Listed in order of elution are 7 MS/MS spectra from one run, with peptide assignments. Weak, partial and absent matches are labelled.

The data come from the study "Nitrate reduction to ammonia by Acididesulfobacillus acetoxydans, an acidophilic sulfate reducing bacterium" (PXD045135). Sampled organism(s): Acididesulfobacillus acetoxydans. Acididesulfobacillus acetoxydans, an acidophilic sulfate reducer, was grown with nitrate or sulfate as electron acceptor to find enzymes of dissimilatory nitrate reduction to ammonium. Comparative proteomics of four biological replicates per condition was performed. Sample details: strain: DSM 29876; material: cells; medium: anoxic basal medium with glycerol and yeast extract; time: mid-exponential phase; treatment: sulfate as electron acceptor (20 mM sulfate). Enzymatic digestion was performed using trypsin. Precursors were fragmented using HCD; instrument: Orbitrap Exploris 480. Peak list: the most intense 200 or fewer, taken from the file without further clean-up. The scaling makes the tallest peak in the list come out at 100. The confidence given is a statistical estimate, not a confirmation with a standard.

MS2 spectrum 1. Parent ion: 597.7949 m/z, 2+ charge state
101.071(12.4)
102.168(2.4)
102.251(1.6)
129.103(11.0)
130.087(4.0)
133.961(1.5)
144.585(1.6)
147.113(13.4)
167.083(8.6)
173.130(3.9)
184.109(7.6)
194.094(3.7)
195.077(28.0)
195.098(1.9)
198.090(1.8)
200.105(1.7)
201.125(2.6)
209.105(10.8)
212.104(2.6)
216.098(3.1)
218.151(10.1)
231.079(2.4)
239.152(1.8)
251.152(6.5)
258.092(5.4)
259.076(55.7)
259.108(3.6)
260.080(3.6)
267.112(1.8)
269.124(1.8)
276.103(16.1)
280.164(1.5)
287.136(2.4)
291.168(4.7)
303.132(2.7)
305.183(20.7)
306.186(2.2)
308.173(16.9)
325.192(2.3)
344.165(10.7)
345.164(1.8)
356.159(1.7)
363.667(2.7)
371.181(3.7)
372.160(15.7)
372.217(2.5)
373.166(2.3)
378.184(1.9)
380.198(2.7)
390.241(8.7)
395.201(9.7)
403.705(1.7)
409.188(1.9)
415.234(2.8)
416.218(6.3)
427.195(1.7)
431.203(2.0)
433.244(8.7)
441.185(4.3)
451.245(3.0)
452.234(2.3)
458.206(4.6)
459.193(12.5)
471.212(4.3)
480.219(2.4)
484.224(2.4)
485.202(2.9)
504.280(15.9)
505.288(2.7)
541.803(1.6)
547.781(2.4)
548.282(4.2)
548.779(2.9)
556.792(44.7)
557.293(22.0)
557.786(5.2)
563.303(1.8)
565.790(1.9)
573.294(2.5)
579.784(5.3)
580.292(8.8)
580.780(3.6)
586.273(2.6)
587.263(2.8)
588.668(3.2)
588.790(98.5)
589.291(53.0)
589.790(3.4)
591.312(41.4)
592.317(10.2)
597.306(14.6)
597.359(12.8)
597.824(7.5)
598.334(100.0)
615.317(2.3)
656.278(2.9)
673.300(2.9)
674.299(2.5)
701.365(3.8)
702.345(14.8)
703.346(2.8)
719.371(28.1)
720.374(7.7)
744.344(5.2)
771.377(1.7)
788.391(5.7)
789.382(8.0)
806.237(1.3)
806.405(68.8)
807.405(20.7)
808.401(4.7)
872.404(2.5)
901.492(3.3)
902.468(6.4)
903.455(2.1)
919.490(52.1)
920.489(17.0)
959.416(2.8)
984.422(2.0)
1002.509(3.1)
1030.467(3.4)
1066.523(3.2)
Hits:
1) QM[Oxidation]LSQSAQSAK - 99%
PTMs: oxidation on M2
Mass error: +3.5 ppm
Intensity explained: 61%
Protein match: Ferritin-related protein (DEACI_2869, A0A8S0XC94)
Neutral mass: 1193.575 Da
Labelled peaks: 588.790 (p-H2O^2+), 806.405 (y8), 259.076 (b2-NH3), 589.291 (p-H2O^2+ isotope), 919.490 (y9), 591.312 (y6), 719.371 (y7), 807.405 (y8 isotope), 305.183 (y3), 920.489 (y9 isotope), 276.103 (b2), 504.280 (y5), 372.160 (b3-NH3), 702.345 (y7-NH3), 147.113 (y1), 459.193 (b4-NH3), 101.071 (a1), 129.103 (y1-H2O), 592.317 (y6 isotope), 218.151 (y2), 433.244 (y4), 789.382 (y8-NH3), 720.374 (y7 isotope), 902.468 (y9-NH3), 416.218 (y4-NH3), 788.391 (y8-H2O), 258.092 (b2-H2O), 744.344 (b7-H2O), 808.401 (y8 2nd isotope), 458.206 (b4-H2O), 130.087 (y1-NH3), 701.365 (y7-H2O), 260.080 (b2-NH3 isotope), 589.790 (p-H2O^2+ 2nd isotope), 1030.467 (b10-H2O), 1066.523 (y10), 216.098 (int(SQ)), 451.245 (y9-H2O^2+), 673.300 (b6-H2O), 703.346 (y7-NH3 isotope), 415.234 (y4-H2O), 505.288 (y5 isotope), 303.132 (int(SQS)), 212.104 (b2-CH4SO), 201.125 (y2-NH3), 586.273 (b5-H2O), 872.404 (b8-H2O), 674.299 (b6-H2O isotope), 287.136 (int(QSA)), 373.166 (b3-NH3 isotope), 306.186 (y3 isotope), 269.124 (int(QSA-H2O)), 198.090 (int(SQ-H2O)), 403.705 (y8^2+), 200.105 (int(AQ))

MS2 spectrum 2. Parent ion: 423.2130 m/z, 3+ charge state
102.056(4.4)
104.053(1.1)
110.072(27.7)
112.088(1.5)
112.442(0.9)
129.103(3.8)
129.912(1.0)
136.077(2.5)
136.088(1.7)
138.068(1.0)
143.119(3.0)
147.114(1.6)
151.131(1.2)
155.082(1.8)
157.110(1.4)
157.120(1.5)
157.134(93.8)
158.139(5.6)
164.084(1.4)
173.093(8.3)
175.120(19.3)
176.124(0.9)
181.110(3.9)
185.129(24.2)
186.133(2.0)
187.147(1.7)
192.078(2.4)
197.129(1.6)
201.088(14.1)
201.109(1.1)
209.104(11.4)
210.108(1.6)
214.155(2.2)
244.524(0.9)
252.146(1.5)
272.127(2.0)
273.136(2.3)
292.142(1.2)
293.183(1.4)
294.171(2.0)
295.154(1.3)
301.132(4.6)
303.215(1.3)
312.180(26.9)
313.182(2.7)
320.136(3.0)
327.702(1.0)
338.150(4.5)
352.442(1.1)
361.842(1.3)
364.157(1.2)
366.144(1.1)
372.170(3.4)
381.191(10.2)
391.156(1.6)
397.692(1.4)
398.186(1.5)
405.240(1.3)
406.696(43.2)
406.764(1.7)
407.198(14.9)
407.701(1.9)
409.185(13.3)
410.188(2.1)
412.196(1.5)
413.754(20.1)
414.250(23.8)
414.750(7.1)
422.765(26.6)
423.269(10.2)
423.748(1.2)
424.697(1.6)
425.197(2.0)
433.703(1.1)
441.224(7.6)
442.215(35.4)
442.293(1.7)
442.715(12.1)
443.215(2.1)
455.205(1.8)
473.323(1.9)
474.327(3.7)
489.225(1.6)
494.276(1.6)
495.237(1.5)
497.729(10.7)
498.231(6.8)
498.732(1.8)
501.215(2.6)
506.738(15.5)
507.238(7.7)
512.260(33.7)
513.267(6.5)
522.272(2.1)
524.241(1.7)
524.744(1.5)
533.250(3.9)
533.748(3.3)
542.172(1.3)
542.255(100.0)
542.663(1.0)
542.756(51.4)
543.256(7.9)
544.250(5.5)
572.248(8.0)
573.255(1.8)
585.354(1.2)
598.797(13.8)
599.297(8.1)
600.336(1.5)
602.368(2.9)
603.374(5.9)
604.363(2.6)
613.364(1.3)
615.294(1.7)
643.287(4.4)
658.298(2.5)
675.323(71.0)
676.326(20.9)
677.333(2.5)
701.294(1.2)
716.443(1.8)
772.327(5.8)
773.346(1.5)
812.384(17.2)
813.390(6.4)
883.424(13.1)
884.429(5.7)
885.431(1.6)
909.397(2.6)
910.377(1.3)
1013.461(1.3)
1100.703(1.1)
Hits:
1) ALAEAHYAEHR - 99%
PTMs: none
Mass error: +5.2 ppm
Intensity explained: 79%
Protein match: Nucleoside diphosphate kinase (ndk, A0A8S0X3A2)
Neutral mass: 1266.617 Da
Labelled peaks: 542.255 (y9^2+), 157.134 (a2), 675.323 (y5), 542.756 (y9^2+ isotope), 406.696 (y6^2+), 442.215 (y7^2+), 512.260 (y4), 110.072 (imm. H), 312.180 (y2), 185.129 (b2), 676.326 (y5 isotope), 175.120 (y1), 812.384 (y6), 506.738 (y8^2+), 407.198 (y6^2+ isotope), 201.088 (int(AE)), 598.797 (y10^2+), 409.185 (int(AEAH)), 883.424 (y7), 442.715 (y7^2+ isotope), 209.104 (int(AH)), 497.729 (y8-H2O^2+), 173.093 (int(AE-CO)), 599.297 (y10^2+ isotope), 543.256 (y9^2+ 2nd isotope), 507.238 (y8^2+ isotope), 441.224 (y3), 498.231 (y8-H2O^2+ isotope), 513.267 (y4 isotope), 813.390 (y6 isotope), 884.429 (y7 isotope), 158.139 (a2 isotope), 301.132 (int(HY)), 338.150 (int(EAH)), 102.056 (imm. E), 181.110 (int(AH-CO)), 533.250 (y9-H2O^2+), 372.170 (int(AHY)), 533.748 (y9-H2O^2+ isotope), 320.136 (int(EAH-H2O)), 313.182 (y2 isotope), 501.215 (int(EAHY)), 136.077 (imm. Y), 677.333 (y5 2nd isotope), 658.298 (y5-NH3), 273.136 (int(HY-CO)), 443.215 (y7^2+ 2nd isotope), 410.188 (int(AEAH) isotope), 186.133 (b2 isotope), 272.127 (int(AEA)), 294.171 (y2-H2O), 407.701 (y6^2+ 2nd isotope), 498.732 (y8-H2O^2+ 2nd isotope), 885.431 (y7 2nd isotope), 210.108 (int(AH) isotope), 495.237 (y4-NH3), 398.186 (y6-NH3^2+), 112.088 (imm. R-NH3), 157.110 (y1-H2O), 397.692 (y6-H2O^2+), 295.154 (y2-NH3), 361.842 (y9^3+), 433.703 (y7-NH3^2+), 176.124 (y1 isotope)

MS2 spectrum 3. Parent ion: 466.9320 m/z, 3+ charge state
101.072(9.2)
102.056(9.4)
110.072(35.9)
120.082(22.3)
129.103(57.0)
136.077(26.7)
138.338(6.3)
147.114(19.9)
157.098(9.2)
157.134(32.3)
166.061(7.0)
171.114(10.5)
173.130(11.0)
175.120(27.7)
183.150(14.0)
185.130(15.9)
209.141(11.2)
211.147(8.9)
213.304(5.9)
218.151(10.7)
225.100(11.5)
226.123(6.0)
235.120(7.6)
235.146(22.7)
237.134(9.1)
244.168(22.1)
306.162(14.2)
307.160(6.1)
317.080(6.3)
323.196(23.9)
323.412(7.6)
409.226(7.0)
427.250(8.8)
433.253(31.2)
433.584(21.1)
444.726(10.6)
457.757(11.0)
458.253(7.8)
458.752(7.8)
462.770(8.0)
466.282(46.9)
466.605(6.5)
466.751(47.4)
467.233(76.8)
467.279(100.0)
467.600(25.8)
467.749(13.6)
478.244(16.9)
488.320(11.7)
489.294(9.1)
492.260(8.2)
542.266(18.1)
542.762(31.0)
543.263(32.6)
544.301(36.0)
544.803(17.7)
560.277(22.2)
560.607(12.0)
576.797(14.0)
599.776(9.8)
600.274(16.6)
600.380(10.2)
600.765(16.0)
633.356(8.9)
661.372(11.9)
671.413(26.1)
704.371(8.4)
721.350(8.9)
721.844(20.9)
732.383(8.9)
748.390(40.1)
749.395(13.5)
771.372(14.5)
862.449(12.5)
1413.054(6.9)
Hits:
1) TPLYAEHVAAKAK - 99%
PTMs: none
Mass error: +5.3 ppm
Intensity explained: 18%
Protein match: Aminomethyltransferase (gcvT, A0A8S0WQU4)
Neutral mass: 1397.774 Da
Labelled peaks: 129.103 (y1-H2O), 544.301 (y10^2+), 110.072 (imm. H), 136.077 (imm. Y), 147.114 (y1), 544.803 (y10^2+ isotope), 488.320 (y5), 218.151 (y2), 171.114 (a2), 102.056 (imm. E), 427.250 (y8^2+), 462.770 (y9^2+)

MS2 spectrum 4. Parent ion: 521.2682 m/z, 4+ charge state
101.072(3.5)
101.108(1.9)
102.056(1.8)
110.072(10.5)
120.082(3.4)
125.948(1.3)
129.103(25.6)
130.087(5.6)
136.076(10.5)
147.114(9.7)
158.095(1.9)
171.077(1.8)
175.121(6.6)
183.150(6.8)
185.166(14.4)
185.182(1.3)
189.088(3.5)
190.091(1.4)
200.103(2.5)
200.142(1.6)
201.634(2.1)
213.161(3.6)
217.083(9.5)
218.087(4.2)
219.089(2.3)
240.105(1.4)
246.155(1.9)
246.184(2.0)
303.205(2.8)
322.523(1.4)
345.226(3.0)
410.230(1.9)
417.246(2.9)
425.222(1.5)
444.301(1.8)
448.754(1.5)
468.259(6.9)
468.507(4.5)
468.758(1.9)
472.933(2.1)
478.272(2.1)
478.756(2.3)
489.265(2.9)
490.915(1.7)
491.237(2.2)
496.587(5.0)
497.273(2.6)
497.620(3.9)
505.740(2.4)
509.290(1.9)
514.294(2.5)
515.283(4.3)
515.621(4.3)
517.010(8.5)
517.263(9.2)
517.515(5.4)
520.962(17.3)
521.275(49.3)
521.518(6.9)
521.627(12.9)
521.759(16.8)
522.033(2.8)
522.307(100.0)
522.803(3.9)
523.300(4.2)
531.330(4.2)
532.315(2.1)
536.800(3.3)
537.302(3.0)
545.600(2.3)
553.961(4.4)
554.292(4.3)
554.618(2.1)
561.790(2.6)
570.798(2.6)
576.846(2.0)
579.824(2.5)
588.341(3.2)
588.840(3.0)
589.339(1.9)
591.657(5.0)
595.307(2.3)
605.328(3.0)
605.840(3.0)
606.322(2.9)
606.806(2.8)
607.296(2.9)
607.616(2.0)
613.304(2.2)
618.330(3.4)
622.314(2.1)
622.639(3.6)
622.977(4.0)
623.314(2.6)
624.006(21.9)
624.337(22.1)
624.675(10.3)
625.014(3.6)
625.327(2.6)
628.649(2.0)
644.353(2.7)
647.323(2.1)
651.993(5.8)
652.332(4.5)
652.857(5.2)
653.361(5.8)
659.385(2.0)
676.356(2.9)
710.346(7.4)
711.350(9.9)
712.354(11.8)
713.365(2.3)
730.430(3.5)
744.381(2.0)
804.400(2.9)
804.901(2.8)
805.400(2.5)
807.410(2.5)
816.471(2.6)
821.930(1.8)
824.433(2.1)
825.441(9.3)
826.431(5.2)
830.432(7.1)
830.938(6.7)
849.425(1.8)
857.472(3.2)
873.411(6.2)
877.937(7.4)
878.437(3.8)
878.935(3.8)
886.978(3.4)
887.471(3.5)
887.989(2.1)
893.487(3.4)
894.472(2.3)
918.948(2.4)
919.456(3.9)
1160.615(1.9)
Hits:
1) KAQFGTRPSVHYDYEGVK - 99%
PTMs: none
Mass error: +5.1 ppm
Intensity explained: 24%
Protein match: 4Fe-4S ferredoxin-type, iron-sulphur binding domain protein (DEACI_0348, A0A8S0VY05)
Neutral mass: 2081.044 Da
Labelled peaks: 129.103 (y1-H2O), 136.076 (imm. Y), 110.072 (imm. H), 147.114 (y1), 517.263 (p-NH3^4+ isotope), 517.010 (p-NH3^4+), 877.937 (y15^2+), 710.346 (y6), 873.411 (y7), 651.993 (y17^3+), 130.087 (y1-NH3), 517.515 (p-NH3^4+ 2nd isotope), 496.587 (b13^3+), 652.332 (y17^3+ isotope), 919.456 (b16^2+ isotope), 878.437 (y15^2+ isotope), 878.935 (y15^2+ 2nd isotope), 101.072 (imm. Q), 120.082 (imm. F), 536.800 (b10^2+), 605.328 (b11^2+), 537.302 (b10^2+ isotope), 804.400 (y14^2+), 804.901 (y14^2+ isotope), 303.205 (y3), 805.400 (y14^2+ 2nd isotope), 505.740 (y8^2+), 918.948 (b16^2+), 595.307 (y5), 478.756 (b9-NH3^2+), 647.323 (y11^2+), 478.272 (b9-H2O^2+), 744.381 (b13^2+), 246.184 (y2), 101.108 (a1), 102.056 (imm. E), 200.142 (b2)
Apparently also in the isolation window: VLPISERHEKYAQSVVAR, 4+, precursor 521.30. Ions: 175.121 (y1), 213.161 (b2), 345.226 (y3), 531.330 (y5), 659.385 (y6), 730.430 (y7), 893.487 (y8)

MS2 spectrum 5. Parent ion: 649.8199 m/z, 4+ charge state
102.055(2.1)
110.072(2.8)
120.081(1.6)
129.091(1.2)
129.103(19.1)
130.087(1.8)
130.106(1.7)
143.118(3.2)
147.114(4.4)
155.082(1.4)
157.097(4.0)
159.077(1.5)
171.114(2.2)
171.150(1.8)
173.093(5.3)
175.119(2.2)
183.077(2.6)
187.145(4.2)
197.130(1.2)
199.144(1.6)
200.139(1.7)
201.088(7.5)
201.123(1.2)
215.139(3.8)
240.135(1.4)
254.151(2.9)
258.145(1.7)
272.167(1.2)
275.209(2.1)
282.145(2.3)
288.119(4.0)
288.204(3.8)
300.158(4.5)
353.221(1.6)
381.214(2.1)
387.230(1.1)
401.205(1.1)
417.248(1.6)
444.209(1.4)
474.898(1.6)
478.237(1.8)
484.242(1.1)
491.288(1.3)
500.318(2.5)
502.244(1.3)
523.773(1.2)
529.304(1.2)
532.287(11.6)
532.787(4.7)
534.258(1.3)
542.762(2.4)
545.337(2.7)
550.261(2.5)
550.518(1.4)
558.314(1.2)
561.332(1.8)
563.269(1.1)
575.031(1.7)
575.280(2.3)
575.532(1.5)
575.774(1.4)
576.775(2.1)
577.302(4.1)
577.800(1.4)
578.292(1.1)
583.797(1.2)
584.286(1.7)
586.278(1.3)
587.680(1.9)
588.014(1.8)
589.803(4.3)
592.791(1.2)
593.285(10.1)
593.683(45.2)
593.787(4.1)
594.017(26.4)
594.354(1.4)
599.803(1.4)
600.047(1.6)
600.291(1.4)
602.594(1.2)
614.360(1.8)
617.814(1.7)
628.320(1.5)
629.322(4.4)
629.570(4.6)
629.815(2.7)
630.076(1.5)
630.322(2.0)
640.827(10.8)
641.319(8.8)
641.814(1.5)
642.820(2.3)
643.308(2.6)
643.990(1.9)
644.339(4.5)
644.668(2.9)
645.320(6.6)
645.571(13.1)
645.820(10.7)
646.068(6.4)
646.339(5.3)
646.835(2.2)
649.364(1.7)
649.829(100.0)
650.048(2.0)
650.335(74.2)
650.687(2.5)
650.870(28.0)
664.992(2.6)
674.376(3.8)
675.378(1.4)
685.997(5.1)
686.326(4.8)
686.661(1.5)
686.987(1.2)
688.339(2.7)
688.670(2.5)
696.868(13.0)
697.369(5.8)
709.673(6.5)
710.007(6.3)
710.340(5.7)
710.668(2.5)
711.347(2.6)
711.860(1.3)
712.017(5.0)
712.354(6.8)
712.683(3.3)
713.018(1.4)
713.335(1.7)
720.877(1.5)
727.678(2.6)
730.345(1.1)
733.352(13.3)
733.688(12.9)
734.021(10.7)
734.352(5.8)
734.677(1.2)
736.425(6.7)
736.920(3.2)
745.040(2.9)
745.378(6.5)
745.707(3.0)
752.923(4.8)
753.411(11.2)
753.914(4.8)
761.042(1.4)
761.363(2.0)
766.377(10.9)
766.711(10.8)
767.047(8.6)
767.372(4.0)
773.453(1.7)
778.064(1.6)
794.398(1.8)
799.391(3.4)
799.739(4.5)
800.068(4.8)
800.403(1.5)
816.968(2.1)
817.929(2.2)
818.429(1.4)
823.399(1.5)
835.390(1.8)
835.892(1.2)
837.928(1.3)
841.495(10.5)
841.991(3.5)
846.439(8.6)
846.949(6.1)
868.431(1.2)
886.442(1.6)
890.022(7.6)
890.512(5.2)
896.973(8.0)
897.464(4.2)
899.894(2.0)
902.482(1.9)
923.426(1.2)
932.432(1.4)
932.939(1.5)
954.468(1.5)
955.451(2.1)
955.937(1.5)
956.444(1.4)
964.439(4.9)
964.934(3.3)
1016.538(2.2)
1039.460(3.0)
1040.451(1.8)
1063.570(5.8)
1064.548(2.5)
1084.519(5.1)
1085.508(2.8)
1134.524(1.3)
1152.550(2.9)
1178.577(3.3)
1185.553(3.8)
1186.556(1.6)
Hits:
1) EAVVAAKEETM[Oxidation]HMHNEVEKEIR - 80%
2) EAVVAAKEETMHM[Oxidation]HNEVEKEIR - 15%
Localization is not certain.
Protein match: Ribonuclease Y (rny, A0A8S0WH74)
Neutral mass: 2595.250 Da
Labelled peaks for the first candidate: 733.352 (y18^3+), 645.571 (p-NH3^4+), 733.688 (y18^3+ isotope), 766.377 (y19^3+), 766.711 (y19^3+ isotope), 734.021 (y18^3+ 2nd isotope), 645.820 (p-NH3^4+ isotope), 767.047 (y19^3+ 2nd isotope), 201.088 (b2), 645.320 (p-H2O^4+), 709.673 (y17^3+), 646.068 (p-NH3^4+ 2nd isotope), 710.007 (y17^3+ isotope), 734.352 (y18^3+ 3rd isotope), 710.340 (y17^3+ 2nd isotope), 173.093 (a2), 685.997 (y16^3+), 964.439 (y15^2+), 686.326 (y16^3+ isotope), 300.158 (b3), 577.302 (y9^2+), 288.204 (y2), 674.376 (y5), 799.391 (y20^3+), 964.934 (y15^2+ isotope), 110.072 (imm. H), 545.337 (y4), 183.077 (b2-H2O), 710.668 (y17^3+ 3rd isotope), 282.145 (b3-H2O), 642.820 (y10^2+), 575.280 (y19^4+ isotope), 1016.538 (y8), 175.119 (y1), 102.055 (a1), 381.214 (b4-H2O), 902.482 (y7), 835.390 (y13^2+), 575.031 (y19^4+), 713.335 (b13-H2O^2+), 773.453 (y6), 417.248 (y3), 955.937 (y15-NH3^2+), 575.532 (y19^4+ 2nd isotope), 932.939 (y15-CH4SO^2+ isotope), 686.661 (y16^3+ 2nd isotope), 956.444 (y15-NH3^2+ isotope), 675.378 (y5 isotope), 932.432 (y15-CH4SO^2+), 577.800 (y9^2+ isotope), 599.803 (y20^4+), 600.291 (y14^3+), 835.892 (y13^2+ isotope), 387.230 (y6^2+)
Apparently also in the isolation window: GVTGEITIDPNTHNPQKK, 3+, precursor 650.34. Ions: 147.114 (y1), 157.097 (b2), 258.145 (b3), 275.209 (y2), 444.209 (b5), 500.318 (y4), 614.360 (y5), 1063.570 (y9)

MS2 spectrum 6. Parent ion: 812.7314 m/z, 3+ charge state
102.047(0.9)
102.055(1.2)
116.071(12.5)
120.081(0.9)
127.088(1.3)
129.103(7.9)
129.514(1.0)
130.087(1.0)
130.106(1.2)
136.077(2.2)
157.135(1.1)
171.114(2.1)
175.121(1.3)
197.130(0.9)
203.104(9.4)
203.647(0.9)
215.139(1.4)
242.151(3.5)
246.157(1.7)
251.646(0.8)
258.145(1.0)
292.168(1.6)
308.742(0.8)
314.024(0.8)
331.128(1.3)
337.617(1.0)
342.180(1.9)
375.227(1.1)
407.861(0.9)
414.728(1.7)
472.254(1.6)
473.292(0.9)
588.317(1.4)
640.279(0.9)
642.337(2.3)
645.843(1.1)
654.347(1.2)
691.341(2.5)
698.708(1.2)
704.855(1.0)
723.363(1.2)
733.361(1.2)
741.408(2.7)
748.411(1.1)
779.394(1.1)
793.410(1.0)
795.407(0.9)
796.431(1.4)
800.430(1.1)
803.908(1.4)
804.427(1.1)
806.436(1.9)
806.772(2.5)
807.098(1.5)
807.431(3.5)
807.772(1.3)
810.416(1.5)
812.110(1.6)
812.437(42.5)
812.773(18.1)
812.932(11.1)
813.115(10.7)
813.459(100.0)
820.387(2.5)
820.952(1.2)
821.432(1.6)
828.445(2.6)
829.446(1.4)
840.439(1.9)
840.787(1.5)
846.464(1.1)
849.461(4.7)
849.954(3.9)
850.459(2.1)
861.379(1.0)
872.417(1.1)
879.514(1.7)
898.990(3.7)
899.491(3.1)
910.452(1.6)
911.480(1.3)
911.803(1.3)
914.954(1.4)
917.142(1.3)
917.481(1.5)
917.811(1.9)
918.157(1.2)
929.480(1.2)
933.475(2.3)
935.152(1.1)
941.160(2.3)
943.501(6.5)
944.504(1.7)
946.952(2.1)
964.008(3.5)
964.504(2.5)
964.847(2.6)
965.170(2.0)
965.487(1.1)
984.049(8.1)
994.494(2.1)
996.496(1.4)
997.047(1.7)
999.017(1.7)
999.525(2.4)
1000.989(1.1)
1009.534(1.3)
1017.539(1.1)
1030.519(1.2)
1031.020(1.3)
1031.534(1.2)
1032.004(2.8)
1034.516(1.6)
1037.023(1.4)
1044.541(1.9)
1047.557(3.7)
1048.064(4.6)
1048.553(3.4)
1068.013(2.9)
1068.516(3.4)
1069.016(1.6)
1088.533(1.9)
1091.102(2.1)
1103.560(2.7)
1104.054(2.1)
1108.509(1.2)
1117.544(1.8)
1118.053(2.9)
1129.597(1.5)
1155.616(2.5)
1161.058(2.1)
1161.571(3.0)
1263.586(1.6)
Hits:
1) YKQDGVELTGGDETPQRLM[Oxidation]VSP - 99%
PTMs: oxidation on M19
Mass error: +3.5 ppm
Intensity explained: 18%
Protein match: AsnC protein (DEACI_1966, A0A8S0WGX5)
Neutral mass: 2435.172 Da
Labelled peaks: 116.071 (y1), 203.104 (y2), 943.501 (y8), 1068.516 (b19^2+ isotope), 1118.053 (b20^2+ isotope), 1068.013 (b19^2+), 741.408 (int(PQRLM[Oxidation]V)), 828.445 (y7-H2O), 820.387 (b7), 691.341 (b6), 642.337 (int(PQRLM[Oxidation])), 933.475 (b8), 136.077 (imm. Y), 1161.058 (b21^2+), 994.494 (b18^2+), 1044.541 (y9), 1117.544 (b20^2+), 944.504 (y8 isotope), 414.728 (y7-H2O^2+), 1034.516 (b9), 1069.016 (b19^2+ 2nd isotope), 292.168 (b2), 1263.586 (b12), 472.254 (y8^2+), 829.446 (y7-H2O isotope), 331.128 (int(TGGD)), 102.055 (imm. E), 846.464 (y7)

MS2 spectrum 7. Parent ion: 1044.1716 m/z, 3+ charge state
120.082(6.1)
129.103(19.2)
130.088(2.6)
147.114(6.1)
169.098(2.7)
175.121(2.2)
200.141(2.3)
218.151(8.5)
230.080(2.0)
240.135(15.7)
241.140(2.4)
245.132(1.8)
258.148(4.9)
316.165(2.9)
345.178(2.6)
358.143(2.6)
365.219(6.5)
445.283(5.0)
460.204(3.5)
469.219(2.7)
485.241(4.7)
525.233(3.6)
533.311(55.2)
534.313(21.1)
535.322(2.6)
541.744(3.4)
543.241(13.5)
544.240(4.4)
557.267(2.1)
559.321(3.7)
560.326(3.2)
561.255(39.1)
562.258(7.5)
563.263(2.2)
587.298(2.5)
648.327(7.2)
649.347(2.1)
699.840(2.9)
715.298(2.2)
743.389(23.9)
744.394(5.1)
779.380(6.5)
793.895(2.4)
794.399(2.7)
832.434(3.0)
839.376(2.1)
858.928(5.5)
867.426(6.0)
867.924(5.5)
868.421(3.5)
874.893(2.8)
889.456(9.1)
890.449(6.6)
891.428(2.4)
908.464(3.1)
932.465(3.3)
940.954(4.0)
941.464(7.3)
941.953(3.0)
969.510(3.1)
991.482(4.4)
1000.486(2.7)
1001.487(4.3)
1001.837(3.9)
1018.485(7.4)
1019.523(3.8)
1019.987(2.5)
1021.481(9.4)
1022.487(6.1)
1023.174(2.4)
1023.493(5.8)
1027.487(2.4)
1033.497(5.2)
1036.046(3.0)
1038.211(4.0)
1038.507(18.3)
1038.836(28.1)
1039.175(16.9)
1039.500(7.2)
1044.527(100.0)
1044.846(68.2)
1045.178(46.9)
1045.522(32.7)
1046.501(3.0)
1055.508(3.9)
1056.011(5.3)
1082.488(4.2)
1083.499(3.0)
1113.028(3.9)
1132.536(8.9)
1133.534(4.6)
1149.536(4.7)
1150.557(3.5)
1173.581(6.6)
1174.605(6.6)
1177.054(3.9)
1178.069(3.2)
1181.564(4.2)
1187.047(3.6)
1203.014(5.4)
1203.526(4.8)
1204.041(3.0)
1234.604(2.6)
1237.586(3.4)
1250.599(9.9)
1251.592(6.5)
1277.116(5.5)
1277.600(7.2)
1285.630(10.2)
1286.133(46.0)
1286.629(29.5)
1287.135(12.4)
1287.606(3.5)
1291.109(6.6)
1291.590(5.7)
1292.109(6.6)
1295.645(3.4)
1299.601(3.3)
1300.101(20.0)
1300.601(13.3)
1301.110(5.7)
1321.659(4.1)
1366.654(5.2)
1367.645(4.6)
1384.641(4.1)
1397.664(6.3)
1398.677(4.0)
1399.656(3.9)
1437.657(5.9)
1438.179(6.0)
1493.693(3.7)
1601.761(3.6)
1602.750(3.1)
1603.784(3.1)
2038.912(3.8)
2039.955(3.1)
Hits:
1) EKSTDPGSKDKGGELGFFTQNQMDPAFAK - 99%
PTMs: none
Mass error: +6.9 ppm
Intensity explained: 43%
Neutral mass: 3129.493 Da
Labelled peaks: 533.311 (y5), 561.255 (b5), 1038.836 (p-NH3^3+ isotope), 534.313 (y5 isotope), 129.103 (y1-H2O), 1038.507 (p-NH3^3+), 1039.175 (p-NH3^3+ 2nd isotope), 240.135 (b2-H2O), 543.241 (b5-H2O), 1285.630 (y24^2+), 1250.599 (y11), 1021.481 (y9), 1132.536 (y10-NH3), 218.151 (y2), 562.258 (b5 isotope), 941.464 (b18^2+ isotope), 648.327 (y6), 1039.500 (p-NH3^3+ 3rd isotope), 1173.581 (b11), 1291.109 (b24-NH3^2+), 779.380 (y7), 1251.592 (y11 isotope), 365.219 (y3), 1397.664 (y12), 1022.487 (y9 isotope), 147.114 (y1), 120.082 (imm. F), 867.426 (b17^2+), 1023.493 (y9 2nd isotope), 858.928 (b17-NH3^2+), 867.924 (b17^2+ isotope), 1277.116 (y24-NH3^2+), 1056.011 (b20^2+ isotope), 258.148 (b2), 1149.536 (y10), 485.241 (int(PGSKD)), 1133.534 (y10-NH3 isotope), 991.482 (b19^2+), 544.240 (b5-H2O isotope), 1384.641 (y26-H2O^2+), 940.954 (b18^2+), 1398.677 (y12 isotope), 1055.508 (b20^2+), 1399.656 (b14-NH3), 1601.761 (y14), 868.421 (b17^2+ 2nd isotope), 1287.606 (b13), 1299.601 (b24^2+), 1046.501 (b20-H2O^2+), 316.165 (y6-NH3^2+), 699.840 (b14-H2O^2+), 794.399 (b16^2+ isotope), 169.098 (int(PA)), 535.322 (y5 2nd isotope), 345.178 (b3), 130.088 (y1-NH3), 587.298 (b11^2+), 1027.487 (b10-H2O), 241.140 (b2-H2O isotope), 793.895 (b16^2+), 200.141 (y2-H2O), 563.263 (b5 2nd isotope)